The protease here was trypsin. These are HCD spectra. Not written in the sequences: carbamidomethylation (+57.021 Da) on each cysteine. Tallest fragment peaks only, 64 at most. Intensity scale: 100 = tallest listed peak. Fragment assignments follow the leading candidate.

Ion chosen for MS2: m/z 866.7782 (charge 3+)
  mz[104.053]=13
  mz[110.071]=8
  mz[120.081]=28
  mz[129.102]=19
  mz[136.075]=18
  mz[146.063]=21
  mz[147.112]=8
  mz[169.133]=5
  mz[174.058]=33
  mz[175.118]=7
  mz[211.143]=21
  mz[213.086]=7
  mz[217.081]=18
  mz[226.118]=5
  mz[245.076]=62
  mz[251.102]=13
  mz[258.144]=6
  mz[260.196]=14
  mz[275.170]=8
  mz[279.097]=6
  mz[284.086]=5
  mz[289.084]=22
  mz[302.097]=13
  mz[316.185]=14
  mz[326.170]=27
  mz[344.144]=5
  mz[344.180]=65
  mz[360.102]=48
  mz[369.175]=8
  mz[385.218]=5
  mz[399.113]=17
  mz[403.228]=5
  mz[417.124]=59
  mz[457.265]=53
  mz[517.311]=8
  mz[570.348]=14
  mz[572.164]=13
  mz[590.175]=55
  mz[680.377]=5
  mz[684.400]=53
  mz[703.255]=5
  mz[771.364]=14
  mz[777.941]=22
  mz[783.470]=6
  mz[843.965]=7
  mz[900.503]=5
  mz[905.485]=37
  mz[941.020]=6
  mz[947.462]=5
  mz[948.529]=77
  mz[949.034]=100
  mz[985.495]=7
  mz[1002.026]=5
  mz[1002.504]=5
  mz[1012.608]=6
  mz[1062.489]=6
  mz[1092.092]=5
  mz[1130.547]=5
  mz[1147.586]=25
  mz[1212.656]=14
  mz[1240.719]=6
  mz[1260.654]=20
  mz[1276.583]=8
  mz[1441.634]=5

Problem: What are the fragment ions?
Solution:
147.112: y1 +K
275.170: y2 +Q
403.228: y3 +Q
684.400: y6 +PAI
783.470: y7 +V
1012.608: y9 +TK
1240.719: y11 +DL
777.941: y15 2+
948.529: y18 2+ +PLM
174.058: b1 +[Acetyl]-M
289.084: b2 +D
590.175: b5 +EDG
703.255: b6 +L
129.102: y1-H2O
258.144: y2-NH3
385.218: y3-H2O
572.164: b5-H2O
146.063: a1
284.086: int EDG-H2O
302.097: int EDG
360.102: int DED
417.124: int DEDG
104.053: M immonium
949.034: y18 2+ isotope

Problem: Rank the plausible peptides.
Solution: [Acetyl]-MDEDGLPLMGSGIDLTKVPAIQQK
Conf.: confident
Also possible: nothing close

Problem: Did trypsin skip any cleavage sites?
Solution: The count is 1, after K17.

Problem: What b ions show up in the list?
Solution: b1, b2, b5 and b6.

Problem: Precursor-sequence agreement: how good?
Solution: Error in ppm: +1.8 (calculated m/z 866.7766).